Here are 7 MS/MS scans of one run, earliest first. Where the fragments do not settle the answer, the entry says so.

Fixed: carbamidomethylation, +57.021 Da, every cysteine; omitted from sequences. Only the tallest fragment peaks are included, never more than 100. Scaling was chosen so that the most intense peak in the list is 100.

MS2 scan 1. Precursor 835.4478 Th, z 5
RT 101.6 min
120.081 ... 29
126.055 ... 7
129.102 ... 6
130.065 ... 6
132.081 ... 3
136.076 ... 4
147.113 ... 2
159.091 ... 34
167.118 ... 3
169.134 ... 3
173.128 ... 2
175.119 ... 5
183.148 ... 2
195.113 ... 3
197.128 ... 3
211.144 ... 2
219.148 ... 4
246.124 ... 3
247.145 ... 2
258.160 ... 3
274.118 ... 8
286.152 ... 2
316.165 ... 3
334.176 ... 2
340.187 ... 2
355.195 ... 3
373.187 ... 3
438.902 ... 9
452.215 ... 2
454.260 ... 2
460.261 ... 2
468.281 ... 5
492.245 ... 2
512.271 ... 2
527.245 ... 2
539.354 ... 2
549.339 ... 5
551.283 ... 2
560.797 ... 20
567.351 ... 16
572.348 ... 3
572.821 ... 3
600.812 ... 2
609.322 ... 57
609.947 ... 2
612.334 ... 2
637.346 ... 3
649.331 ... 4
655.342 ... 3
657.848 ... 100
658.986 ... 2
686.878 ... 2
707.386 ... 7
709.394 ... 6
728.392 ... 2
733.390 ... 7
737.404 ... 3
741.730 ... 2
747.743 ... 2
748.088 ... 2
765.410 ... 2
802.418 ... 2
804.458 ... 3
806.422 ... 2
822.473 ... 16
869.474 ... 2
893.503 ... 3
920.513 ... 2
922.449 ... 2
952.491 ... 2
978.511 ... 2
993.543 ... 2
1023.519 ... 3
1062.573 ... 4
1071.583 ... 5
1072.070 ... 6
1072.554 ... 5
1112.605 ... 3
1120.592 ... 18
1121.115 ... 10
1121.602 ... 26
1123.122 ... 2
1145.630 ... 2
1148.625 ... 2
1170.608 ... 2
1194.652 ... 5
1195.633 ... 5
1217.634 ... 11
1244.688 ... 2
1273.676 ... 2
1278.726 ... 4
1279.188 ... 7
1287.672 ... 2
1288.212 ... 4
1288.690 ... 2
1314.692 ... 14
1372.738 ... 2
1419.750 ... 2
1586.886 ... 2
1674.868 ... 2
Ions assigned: 175.119 -> y1, 572.348 -> y5, 952.491 -> y8, 1023.519 -> y9, 512.271 -> y9^2, 1120.592 -> y10, 560.797 -> y10^2, 1217.634 -> y11, 609.322 -> y11^2, 1314.692 -> y12, 657.848 -> y12^2, 438.902 -> y12^3, 707.386 -> y13^2, 1170.608 -> y33^3, 211.144 -> b2, 340.187 -> b3, 468.281 -> b4, 567.351 -> b5, 822.473 -> b8, 460.261 -> b9^2, 572.821 -> b11^2, 1273.676 -> b12, 637.346 -> b12^2, 1372.738 -> b13, 686.878 -> b13^2, 737.404 -> b14^2, 1586.886 -> b15, 1071.583 -> b21^2, 1121.115 -> b22^2, 747.743 -> b22^3, 1194.652 -> b23^2, 806.422 -> y7-17, 600.812 -> y11-17^2, 649.331 -> y12-17^2, 549.339 -> b5-18, 804.458 -> b8-18, 728.392 -> b14-18^2, 1062.573 -> b21-18^2, 1112.605 -> b22-17^2, 1279.188 -> b25-17^2, 183.148 -> a2, 539.354 -> a5, 167.118 -> internal-PP-28, 169.134 -> internal-VP-28, 195.113 -> internal-PP, 197.128 -> internal-VP, 219.148 -> internal-VF-28, 246.124 -> internal-SW-28, 247.145 -> internal-VF, 274.118 -> internal-SW, 316.165 -> internal-FVS-18, 334.176 -> internal-FVS, 355.195 -> internal-PEK, 373.187 -> internal-VSW, 452.215 -> internal-PPQE, 492.245 -> internal-PPPAE, 527.245 -> internal-PGN[Deamidated]GTV, 551.283 -> internal-PPQEV, 120.081 -> immonium F, 159.091 -> immonium W
Top hit: LPEKVPSAPPQEVTLKPGN[Deamidated]GTVFVSWVPPPAENHNGIIR 0.90

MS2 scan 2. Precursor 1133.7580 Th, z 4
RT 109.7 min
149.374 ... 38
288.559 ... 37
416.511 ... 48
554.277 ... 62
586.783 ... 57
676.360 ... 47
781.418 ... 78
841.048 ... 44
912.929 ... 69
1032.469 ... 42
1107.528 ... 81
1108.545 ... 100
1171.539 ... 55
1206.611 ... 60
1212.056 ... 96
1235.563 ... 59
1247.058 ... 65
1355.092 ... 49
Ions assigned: 781.418 -> y6, 1235.563 -> y10, 1247.058 -> y20^2, 1107.528 -> b9, 554.277 -> b9^2, 1206.611 -> b10, 912.929 -> b17^2, 1171.539 -> b22^2
Top hit: KRYN[Deamidated]LTSQDVGSGTSNN[Deamidated]SQACAQFLEQYFHDSDLAQFM[Oxidation]R 0.30; else KRYN[Deamidated]LTSQDVGSGTSN[Deamidated]NSQACAQFLEQYFHDSDLAQFM[Oxidation]R 0.15; else KRYNLTSQ[Deamidated]DVGSGTSNN[Deamidated]SQACAQFLEQYFHDSDLAQFM[Oxidation]R 0.05; else another sequence or form 0.50
Positional isomers that this scan does not fully resolve.

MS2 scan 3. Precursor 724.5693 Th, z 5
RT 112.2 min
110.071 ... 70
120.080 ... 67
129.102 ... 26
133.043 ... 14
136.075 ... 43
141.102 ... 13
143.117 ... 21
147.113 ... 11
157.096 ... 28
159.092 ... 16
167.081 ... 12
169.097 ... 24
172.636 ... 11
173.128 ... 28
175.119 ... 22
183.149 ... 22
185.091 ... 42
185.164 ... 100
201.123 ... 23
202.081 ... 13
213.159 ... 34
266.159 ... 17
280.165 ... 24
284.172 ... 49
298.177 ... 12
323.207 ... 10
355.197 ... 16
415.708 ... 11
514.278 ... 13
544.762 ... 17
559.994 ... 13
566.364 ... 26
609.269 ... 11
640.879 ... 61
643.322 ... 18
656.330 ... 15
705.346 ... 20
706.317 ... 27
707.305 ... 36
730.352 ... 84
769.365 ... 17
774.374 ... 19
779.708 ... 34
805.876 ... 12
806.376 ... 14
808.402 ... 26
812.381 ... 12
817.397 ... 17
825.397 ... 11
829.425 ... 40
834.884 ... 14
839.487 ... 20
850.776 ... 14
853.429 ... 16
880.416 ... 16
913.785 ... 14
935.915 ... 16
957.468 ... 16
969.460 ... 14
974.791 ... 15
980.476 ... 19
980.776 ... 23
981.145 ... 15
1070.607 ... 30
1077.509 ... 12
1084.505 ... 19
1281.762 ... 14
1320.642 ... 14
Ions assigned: 147.113 -> y1, 284.172 -> y2, 514.278 -> y4, 643.322 -> y5, 730.352 -> y6, 829.425 -> y7, 957.468 -> y8, 705.346 -> y12^2, 805.876 -> y14^2, 880.416 -> y24^3, 980.476 -> y27^3, 213.159 -> b2, 129.102 -> y1-18, 266.159 -> y2-18, 853.429 -> y15-18^2, 185.164 -> a2, 280.165 -> internal-LPS-18, 298.177 -> internal-LPS, 355.197 -> internal-PSLG, 110.071 -> immonium H, 120.080 -> immonium F, 806.376 -> y14^2+i
Top hit: VLPSLGISNVFTSHADLSGISNHSN[Deamidated]IQVSEMVHK 0.60; else VLPSLGISNVFTSHADLSGISN[Deamidated]HSNIQVSEMVHK 0.15; else another sequence or form 0.25
Positional isomers that this scan does not fully resolve.

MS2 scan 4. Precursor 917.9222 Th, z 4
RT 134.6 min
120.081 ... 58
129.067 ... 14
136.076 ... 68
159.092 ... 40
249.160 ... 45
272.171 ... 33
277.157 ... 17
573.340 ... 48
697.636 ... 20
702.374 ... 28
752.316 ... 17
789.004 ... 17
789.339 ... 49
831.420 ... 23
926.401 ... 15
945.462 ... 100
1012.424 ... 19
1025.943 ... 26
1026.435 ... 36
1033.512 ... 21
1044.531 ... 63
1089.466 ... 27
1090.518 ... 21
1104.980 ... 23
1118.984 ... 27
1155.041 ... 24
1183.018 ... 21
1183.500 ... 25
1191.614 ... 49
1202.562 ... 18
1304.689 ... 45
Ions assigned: 272.171 -> y2, 573.340 -> y5, 702.374 -> y6, 831.420 -> y7, 945.462 -> y8, 1044.531 -> y9, 1191.614 -> y10, 1304.689 -> y11, 277.157 -> b2, 789.339 -> b7, 926.401 -> b17^2, 1025.943 -> b19^2, 1118.984 -> b20^2, 1183.018 -> b21^2, 249.160 -> a2, 129.067 -> internal-GA, 120.081 -> immonium F, 136.076 -> immonium Y, 159.092 -> immonium W
Top hit: YLCGAHSDGQLQEGSPIQAWQLFVNEESTIPR plus a calcium ion in place of two protons (+37.947 Da), site not determined 0.40; else another sequence or form 0.60

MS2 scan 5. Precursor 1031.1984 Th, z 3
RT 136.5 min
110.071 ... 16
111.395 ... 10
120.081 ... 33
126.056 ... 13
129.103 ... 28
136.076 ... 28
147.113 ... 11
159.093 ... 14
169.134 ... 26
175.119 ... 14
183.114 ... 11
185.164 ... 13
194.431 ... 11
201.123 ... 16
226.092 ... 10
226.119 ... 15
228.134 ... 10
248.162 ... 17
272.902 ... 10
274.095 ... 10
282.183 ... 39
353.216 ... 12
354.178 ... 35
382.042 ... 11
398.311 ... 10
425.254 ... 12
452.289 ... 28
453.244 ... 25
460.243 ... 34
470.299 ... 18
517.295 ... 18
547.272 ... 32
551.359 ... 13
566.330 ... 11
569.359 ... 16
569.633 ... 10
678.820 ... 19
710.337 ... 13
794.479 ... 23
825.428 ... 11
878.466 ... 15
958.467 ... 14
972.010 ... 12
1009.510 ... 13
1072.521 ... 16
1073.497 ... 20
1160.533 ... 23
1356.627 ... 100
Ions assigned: 147.113 -> y1, 248.162 -> y2, 460.243 -> y4, 547.272 -> y5, 710.337 -> y6, 958.467 -> y8, 1073.497 -> y9, 1160.533 -> y10, 1356.627 -> y12, 678.820 -> y12^2, 201.123 -> b2, 470.299 -> b5, 569.359 -> b6, 129.103 -> y1-18, 183.114 -> b2-18, 282.183 -> b3-18, 452.289 -> b5-18, 551.359 -> b6-18, 794.479 -> b9-18, 226.119 -> internal-PQ, 228.134 -> internal-QV, 354.178 -> internal-PQQ, 453.244 -> internal-PQQV, 566.330 -> internal-PQQVL, 120.081 -> immonium F, 136.076 -> immonium Y
Top hit: VTVLGVATAPQQVLSN[Deamidated]GVPVSN[Deamidated]FTYSPDTK 0.80; else VTVLGVATAPQQ[Deamidated]VLSNGVPVSN[Deamidated]FTYSPDTK 0.05; else another sequence or form 0.15
Positional isomers that this scan does not fully resolve.

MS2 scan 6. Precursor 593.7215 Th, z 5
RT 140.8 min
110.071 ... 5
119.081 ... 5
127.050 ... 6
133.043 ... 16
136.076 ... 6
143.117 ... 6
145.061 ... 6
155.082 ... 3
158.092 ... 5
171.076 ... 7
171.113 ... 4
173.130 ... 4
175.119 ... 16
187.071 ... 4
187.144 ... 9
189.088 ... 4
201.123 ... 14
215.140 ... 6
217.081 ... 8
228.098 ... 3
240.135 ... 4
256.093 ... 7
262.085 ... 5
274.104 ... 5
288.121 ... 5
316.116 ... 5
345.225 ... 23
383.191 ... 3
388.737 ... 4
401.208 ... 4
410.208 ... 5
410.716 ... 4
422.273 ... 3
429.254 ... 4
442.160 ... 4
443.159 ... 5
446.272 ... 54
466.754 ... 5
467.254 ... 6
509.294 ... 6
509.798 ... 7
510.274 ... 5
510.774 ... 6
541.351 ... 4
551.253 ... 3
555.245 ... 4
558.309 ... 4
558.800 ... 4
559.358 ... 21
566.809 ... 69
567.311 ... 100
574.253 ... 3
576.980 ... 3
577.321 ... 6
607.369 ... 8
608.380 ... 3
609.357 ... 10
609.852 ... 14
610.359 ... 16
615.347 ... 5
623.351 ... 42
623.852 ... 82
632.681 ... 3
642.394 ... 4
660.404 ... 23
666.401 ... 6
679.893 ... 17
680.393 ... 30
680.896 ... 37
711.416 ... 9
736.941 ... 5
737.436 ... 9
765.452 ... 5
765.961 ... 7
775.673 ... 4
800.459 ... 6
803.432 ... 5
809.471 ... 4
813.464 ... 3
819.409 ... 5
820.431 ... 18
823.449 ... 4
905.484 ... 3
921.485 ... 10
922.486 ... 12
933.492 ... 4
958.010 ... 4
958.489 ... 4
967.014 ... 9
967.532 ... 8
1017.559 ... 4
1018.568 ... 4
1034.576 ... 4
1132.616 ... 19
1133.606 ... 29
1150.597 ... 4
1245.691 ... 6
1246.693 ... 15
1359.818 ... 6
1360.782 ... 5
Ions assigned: 175.119 -> y1, 345.225 -> y3, 446.272 -> y4, 559.358 -> y5, 660.404 -> y6, 820.431 -> y7, 410.716 -> y7^2, 921.485 -> y8, 1034.576 -> y9, 201.123 -> b2, 607.369 -> b5, 509.294 -> b9^2, 1132.616 -> b10, 566.809 -> b10^2, 1245.691 -> b11, 623.351 -> b11^2, 679.893 -> b12^2, 158.092 -> y1-17, 541.351 -> y5-18, 642.394 -> y6-18, 173.130 -> a2, 256.093 -> internal-GSE-18, 274.104 -> internal-GSE, 288.121 -> internal-SEA, 316.116 -> internal-EAN[Deamidated], 110.071 -> immonium H, 133.043 -> immonium C(cam), 922.486 -> y8+i
Top hit: LSLHRPALEDLLLGSEAN[Deamidated]LTCTLTGLR 0.85; else another sequence or form 0.15

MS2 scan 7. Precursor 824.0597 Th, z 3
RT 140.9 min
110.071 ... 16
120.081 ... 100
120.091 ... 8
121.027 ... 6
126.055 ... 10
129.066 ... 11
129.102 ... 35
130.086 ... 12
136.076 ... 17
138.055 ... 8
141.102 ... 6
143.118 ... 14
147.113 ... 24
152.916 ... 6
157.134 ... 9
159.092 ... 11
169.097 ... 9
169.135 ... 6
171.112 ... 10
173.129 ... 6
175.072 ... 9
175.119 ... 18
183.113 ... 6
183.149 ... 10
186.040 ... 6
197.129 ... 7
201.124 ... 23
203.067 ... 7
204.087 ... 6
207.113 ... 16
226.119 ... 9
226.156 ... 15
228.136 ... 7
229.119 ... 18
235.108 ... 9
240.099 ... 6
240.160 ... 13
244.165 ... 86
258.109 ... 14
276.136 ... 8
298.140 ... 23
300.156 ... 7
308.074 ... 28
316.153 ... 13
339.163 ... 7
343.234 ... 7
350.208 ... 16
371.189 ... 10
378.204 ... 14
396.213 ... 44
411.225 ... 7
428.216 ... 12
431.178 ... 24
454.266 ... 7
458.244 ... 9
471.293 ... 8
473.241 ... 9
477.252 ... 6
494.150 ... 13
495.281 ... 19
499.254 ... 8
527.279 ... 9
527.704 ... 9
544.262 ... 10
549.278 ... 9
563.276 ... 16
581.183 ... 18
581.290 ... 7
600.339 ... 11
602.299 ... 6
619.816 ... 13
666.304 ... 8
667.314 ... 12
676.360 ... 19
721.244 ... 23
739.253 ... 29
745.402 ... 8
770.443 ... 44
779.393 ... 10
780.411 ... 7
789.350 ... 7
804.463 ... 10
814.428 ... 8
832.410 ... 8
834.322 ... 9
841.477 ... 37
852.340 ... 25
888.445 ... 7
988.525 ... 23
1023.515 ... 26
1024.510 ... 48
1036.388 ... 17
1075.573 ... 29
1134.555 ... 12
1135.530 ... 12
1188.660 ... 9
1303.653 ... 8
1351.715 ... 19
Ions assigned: 147.113 -> y1, 244.165 -> y2, 343.234 -> y3, 471.293 -> y4, 600.339 -> y5, 770.443 -> y7, 841.477 -> y8, 1075.573 -> y10, 1188.660 -> y11, 308.074 -> b2, 494.150 -> b3, 581.183 -> b4, 739.253 -> b6, 852.340 -> b7, 129.102 -> y1-18, 130.086 -> y1-17, 226.156 -> y2-18, 454.266 -> y4-17, 721.244 -> b6-18, 834.322 -> b7-18, 1036.388 -> b9-18, 276.136 -> internal-FAG, 298.140 -> internal-LN[Deamidated]S-18, 300.156 -> internal-ALN[Deamidated], 316.153 -> internal-LN[Deamidated]S, 428.216 -> internal-GLEQ, 431.178 -> internal-N[Deamidated]SLN[Deamidated], 120.081 -> immonium F, 159.092 -> immonium W
Top hit: CM[Oxidation]WSSALN[Deamidated]SLN[Deamidated]LSFAGLEQVPK 0.95

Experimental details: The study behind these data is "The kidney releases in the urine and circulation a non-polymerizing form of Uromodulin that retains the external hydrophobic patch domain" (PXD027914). Sample origin: Homo sapiens. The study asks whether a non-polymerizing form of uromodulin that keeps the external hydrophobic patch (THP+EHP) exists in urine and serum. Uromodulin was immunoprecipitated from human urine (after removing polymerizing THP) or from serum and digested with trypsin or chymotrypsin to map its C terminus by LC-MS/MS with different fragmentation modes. The sample: material: urine; method: Orbitrap Exploris 480, FAIMS 3 compensation voltages, 180 min gradient. Digest: trypsin. Fragmentation used: HCD.